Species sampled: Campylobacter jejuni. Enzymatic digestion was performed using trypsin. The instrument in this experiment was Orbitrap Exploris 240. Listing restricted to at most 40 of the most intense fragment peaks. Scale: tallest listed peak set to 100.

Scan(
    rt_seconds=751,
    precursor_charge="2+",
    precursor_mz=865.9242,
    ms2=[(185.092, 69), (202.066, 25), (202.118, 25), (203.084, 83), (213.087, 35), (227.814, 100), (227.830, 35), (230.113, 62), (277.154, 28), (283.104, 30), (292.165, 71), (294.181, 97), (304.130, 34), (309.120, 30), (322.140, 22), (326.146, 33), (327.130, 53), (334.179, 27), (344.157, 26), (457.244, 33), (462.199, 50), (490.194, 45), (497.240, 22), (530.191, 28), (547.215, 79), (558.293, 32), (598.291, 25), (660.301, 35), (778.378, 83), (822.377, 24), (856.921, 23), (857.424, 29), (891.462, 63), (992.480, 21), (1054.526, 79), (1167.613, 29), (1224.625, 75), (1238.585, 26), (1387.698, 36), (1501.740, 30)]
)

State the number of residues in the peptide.
Its length is 14 residues.

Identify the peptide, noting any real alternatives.
QTNYGLYLGYTYKF
Chance of being right: 99%

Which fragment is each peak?
y(2) 294.18, y(3) 457.24, y(4) 558.29, y(6) 778.38, y(7) 891.46, y(8) 1054.53, y(9) 1167.61, y(10) 1224.63, y(11) 1387.70, y(12) 1501.74, b(2) 230.11, b(3) 344.16, y(2)-NH3 277.15, b(2)-NH3 213.09, b(3)-H2O 326.15, b(3)-NH3 327.13, b(4)-NH3 490.19, b(5)-NH3 547.22, b(6)-NH3 660.30, b(7)-H2O 822.38, b(9)-H2O 992.48, a(2) 202.12, parent-H2O++ 856.92, int. YK 292.17, int. GYT-H2O 304.13, int. GYT 322.14, int. YGL 334.18, int. YGLY 497.24, parent-H2O++ 13C 857.42

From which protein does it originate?
Porin family protein (F2N06_03545, A0A690K4W3), residues 201 to 214 (other genes whose proteins hold it: 5).